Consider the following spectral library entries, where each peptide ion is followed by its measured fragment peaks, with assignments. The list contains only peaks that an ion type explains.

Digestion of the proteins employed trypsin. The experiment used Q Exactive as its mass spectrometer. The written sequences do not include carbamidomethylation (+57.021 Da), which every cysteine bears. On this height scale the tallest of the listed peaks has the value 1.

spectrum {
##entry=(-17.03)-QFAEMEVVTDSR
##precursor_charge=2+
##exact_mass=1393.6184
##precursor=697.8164
m/z	Relative	Ion
102.056	0.39	imm. E
120.082	0.36	imm. F
175.120	0.29	y1
262.152	1.00	y2
330.146	0.27	b3
459.189	0.41	b4
478.229	0.27	y4
577.299	0.47	y5
676.366	0.48	y6
805.405	0.53	y7
936.450	0.45	y8
}
Confidence: 0.99

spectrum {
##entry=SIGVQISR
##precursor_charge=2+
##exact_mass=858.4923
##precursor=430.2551
m/z	Relative	Ion
101.071	0.07	imm. Q
112.088	0.02	imm. R-NH3
158.093	0.03	y1-NH3
173.129	1.00	a2
175.120	0.10	y1
201.124	0.12	b2
214.156	0.03	internal QI-CO
228.135	0.02	internal VQ
242.150	0.02	internal QI
245.125	0.05	y2-NH3
258.145	0.08	b3
262.152	0.05	y2
285.157	0.18	internal GVQ
358.211	0.03	y3-NH3
375.236	0.07	y3
398.241	0.01	internal IGVQ
485.282	0.04	y4-H2O
486.272	0.05	y4-NH3
503.295	0.18	y4
602.362	0.05	y5
641.376	0.03	y6-H2O
642.363	0.02	y6-NH3
659.385	0.98	y6
}
Confidence: 0.99